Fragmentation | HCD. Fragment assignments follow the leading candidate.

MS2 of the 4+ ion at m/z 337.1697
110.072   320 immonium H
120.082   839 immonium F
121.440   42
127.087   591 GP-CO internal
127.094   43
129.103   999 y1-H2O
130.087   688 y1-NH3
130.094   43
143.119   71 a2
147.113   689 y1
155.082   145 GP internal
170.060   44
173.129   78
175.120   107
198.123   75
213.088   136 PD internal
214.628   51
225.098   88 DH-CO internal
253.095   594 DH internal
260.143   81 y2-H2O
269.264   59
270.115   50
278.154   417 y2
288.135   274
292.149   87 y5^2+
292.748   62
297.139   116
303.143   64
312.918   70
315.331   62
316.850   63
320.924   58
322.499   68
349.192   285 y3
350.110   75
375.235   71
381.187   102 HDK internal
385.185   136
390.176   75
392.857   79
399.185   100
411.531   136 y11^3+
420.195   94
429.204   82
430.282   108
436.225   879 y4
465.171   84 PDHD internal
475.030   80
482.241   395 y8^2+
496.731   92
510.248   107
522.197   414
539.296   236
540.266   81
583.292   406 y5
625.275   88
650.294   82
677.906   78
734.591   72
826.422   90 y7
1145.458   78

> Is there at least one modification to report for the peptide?
No reportable modification.

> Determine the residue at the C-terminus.
K, lysine.

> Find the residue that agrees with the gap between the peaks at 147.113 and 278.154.
Measured gap 131.041 versus residue mass 131.040: a match to methionine (M).

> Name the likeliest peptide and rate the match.
IGPDHDKFSAMK
Match probability: 99%
Competing matches: none

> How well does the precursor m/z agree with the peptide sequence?
By calculation the m/z is 337.1697, which means an error of +0.1 ppm.

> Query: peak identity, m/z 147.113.
For m/z 147.113, the assignment is y1: the last residue (K), charge 1+.

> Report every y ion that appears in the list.
y1, y2, y3, y4, y5, y7, y8 and y11.

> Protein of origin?
Glucosidase 2 subunit beta (PRKCSH, P14314), residues 453 to 464.